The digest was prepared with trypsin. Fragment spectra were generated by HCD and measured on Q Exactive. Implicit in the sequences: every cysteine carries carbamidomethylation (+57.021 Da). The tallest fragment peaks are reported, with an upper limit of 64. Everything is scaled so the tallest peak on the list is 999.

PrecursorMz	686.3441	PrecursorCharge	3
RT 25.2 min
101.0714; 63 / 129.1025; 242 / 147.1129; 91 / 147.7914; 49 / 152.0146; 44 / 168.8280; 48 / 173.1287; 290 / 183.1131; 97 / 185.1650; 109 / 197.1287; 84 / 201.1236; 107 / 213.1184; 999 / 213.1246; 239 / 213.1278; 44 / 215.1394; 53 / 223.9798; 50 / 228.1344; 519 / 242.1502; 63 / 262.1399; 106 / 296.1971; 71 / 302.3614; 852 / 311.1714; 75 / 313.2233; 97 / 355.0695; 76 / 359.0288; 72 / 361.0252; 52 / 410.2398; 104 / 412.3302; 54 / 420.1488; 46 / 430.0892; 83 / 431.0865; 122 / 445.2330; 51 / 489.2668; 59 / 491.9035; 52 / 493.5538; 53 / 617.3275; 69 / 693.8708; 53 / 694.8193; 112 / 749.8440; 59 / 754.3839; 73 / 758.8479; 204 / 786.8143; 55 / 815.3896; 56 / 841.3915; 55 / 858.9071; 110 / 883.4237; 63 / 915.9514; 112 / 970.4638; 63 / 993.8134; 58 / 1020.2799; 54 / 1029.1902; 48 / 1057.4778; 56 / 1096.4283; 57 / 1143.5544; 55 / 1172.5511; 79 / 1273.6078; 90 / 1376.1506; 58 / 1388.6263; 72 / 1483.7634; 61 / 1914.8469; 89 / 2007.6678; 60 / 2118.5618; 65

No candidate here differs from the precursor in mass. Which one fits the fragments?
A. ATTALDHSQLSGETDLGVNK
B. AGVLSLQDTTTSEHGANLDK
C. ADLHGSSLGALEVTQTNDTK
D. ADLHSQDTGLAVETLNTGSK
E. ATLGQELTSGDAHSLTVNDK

Candidate B: AGVLSLQDTTTSEHGANLDK. The number of matched b and y ions is 1 for A, 15 for B, 1 for C, 1 for D and 2 for E.

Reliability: firm, 99%
Fragment matches:
m/z 228.1344: b3
m/z 129.1025: y1-H2O
m/z 758.8479: y14(2+)
m/z 694.8193: y13(2+)
m/z 858.9071: y16(2+)
m/z 262.1399: y2
m/z 410.2398: b5-H2O
m/z 147.1129: y1
m/z 1273.6078: y12
m/z 1172.5511: y11
m/z 754.3839: y7
m/z 1388.6263: y13
m/z 617.3275: y6
m/z 101.0714: a2
m/z 970.4638: y9
m/z 883.4237: y8
m/z 749.8440: y14-H2O(2+)
m/z 489.2668: y4
m/z 815.3896: y15(2+)